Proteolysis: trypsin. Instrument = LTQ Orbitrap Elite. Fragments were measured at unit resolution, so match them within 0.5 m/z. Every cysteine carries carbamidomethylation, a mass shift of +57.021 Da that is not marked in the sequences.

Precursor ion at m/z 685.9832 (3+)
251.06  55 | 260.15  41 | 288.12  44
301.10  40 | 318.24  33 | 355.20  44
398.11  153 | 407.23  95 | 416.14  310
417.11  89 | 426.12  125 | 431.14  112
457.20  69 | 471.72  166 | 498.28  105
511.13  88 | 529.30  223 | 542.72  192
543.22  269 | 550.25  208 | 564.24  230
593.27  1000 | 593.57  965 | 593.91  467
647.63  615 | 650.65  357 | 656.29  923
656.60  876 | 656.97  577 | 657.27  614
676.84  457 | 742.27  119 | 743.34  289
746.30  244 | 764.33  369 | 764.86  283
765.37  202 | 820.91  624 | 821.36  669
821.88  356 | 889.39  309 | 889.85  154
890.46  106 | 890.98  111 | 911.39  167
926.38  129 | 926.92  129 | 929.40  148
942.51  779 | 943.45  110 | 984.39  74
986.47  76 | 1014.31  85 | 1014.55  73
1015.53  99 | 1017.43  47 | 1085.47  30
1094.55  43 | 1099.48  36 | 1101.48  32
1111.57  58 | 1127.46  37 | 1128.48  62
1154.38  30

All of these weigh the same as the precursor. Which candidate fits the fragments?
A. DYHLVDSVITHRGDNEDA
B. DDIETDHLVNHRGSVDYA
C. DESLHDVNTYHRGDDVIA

Answer: A, DYHLVDSVITHRGDNEDA. Matched b and y ions: 14 for A, 2 for B and 4 for C.

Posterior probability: 99%
Ion assignments:
457.20,y8++
1014.31,y9 +T
1127.46,y10 +I
564.24,y10++
764.33,y14++
821.36,y15++ +L
889.39,y16++ +H
593.27,y16+++
647.63,y17+++ +Y
416.14,b3 +DYH
529.30,b4 +L
743.34,b6 +VD
929.40,b8 +SV
926.92,b16++
656.60,b17+++ +D
431.14,y4-NH3
398.11,b3-H2O
511.13,b4-H2O
911.39,b8-H2O
251.06,a2
417.11,b3 13C